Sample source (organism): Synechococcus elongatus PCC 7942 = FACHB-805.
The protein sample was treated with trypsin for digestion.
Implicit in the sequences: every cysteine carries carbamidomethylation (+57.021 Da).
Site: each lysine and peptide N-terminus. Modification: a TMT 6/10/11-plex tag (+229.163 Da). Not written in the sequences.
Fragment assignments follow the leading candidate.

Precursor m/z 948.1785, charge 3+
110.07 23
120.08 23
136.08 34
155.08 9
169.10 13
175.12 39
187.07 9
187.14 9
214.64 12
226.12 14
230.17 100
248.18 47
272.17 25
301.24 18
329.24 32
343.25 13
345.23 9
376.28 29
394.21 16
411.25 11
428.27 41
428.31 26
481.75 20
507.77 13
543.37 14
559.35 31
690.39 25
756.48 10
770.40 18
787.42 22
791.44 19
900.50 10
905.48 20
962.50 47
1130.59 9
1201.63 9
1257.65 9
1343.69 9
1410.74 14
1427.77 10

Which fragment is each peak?
- 175.12: y1
- 272.17: y2
- 428.27: y3
- 214.64: y3^2
- 787.42: y6
- 394.21: y6^2
- 900.50: y7
- 1427.77: y12
- 1257.65: y23^2
- 329.24: b1
- 428.31: b2
- 559.35: b3
- 690.39: b4
- 791.44: b5
- 905.48: b6
- 962.50: b7
- 1130.59: b9
- 1201.63: b10
- 411.25: y3-NH3
- 770.40: y6-NH3
- 1410.74: y12-NH3
- 301.24: a1
- 155.08: GP internal
- 169.10: PA internal
- 187.07: GE internal
- 226.12: GPA internal
- 120.08: Imm-F
- 230.17: cleaved tag

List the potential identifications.
VVMMTNGPAATIGEVLEIPFDRPR (0.99)

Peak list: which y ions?
y1, y2, y3, y6, y7, y12 and y23.

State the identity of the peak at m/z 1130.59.
m/z: 1130.59 | Ion: b9 | Description: the first 9 residues (VVMMTNGPA), charge 1+